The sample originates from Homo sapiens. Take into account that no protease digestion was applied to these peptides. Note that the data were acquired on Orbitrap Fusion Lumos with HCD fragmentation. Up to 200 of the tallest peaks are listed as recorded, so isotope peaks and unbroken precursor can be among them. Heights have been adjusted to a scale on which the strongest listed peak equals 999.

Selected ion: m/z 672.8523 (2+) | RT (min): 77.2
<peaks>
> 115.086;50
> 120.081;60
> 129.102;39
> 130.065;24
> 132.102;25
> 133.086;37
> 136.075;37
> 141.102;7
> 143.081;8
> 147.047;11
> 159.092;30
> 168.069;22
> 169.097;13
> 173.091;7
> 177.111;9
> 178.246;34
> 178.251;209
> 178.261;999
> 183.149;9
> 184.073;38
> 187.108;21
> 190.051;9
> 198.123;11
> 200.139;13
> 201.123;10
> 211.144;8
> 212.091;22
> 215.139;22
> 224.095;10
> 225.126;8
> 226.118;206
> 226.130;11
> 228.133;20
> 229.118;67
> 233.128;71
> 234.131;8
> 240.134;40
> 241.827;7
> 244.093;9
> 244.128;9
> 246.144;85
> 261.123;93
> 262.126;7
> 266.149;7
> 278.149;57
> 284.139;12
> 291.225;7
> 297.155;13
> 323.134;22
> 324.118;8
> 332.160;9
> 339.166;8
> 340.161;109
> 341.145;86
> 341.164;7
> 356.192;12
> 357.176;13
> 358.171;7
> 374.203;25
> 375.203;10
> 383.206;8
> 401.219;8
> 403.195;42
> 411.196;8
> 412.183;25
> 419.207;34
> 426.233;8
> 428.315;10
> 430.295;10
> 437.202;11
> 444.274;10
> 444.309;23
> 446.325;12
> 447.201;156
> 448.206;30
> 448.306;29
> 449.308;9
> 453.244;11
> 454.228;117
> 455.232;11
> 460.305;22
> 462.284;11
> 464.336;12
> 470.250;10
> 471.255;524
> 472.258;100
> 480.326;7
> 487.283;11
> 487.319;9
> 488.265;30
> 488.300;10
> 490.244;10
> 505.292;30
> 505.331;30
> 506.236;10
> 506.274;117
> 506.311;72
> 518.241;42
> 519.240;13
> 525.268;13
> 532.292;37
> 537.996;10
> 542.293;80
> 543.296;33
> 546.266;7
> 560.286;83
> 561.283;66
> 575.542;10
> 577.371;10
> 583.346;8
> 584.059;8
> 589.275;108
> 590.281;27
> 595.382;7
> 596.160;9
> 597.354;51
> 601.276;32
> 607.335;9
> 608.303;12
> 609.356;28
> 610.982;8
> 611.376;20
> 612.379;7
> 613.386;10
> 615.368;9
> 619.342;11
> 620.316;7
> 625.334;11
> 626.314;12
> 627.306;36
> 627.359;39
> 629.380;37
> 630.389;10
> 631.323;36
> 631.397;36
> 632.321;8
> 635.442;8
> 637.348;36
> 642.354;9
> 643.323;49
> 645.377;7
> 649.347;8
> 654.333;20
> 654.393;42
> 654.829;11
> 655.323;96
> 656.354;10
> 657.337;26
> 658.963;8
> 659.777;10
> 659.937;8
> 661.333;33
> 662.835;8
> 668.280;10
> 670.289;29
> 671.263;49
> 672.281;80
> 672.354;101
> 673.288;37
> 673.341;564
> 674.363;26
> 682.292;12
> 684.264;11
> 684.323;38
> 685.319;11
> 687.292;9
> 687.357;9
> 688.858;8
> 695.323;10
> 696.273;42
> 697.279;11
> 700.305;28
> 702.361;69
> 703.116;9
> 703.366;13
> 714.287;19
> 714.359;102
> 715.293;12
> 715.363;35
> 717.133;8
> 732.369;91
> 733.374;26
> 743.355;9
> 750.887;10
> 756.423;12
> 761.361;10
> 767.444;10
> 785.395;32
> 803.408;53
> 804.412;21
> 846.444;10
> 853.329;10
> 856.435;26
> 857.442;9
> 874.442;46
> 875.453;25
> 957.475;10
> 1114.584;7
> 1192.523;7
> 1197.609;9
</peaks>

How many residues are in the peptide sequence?
Residues: 12.

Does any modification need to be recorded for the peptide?
No modification to report.

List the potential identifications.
{"AAPYWITAPQNL": "99%"}

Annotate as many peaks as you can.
[(115.086, "a2"), (132.102, "y1"), (136.075, "immonium Y"), (143.081, "b2"), (159.092, "immonium W"), (228.133, "y2-H2O"), (229.118, "y2-NH3"), (240.134, "b3"), (246.144, "y2"), (297.155, "int APQ"), (332.160, "int APY"), (340.161, "int PQN"), (341.164, "int PQN iso1"), (356.192, "y3-H2O"), (357.176, "y3-NH3"), (374.203, "y3"), (375.203, "a4"), (383.206, "int WIT-H2O"), (401.219, "int WIT"), (403.195, "b4"), (411.196, "int APQN"), (447.201, "int PYW"), (448.206, "int PYW iso1"), (453.244, "y4-H2O"), (454.228, "y4-NH3"), (455.232, "y4-NH3 iso1"), (471.255, "y4"), (472.258, "y4 iso1"), (518.241, "int APYW"), (519.240, "int APYW iso1"), (525.268, "y5-NH3"), (542.293, "y5"), (543.296, "y5 iso1"), (560.286, "int PYWI"), (561.283, "a5"), (589.275, "b5"), (590.281, "b5 iso1"), (625.334, "y6-H2O"), (626.314, "y6-NH3"), (661.333, "int PYWIT"), (674.363, "a6"), (702.361, "b6"), (703.366, "b6 iso1"), (732.369, "int PYWITA"), (733.374, "int PYWITA iso1"), (756.423, "y7"), (785.395, "b7-H2O"), (803.408, "b7"), (804.412, "b7 iso1"), (846.444, "a8"), (856.435, "b8-H2O"), (857.442, "b8-H2O iso1"), (874.442, "b8"), (875.453, "b8 iso1")]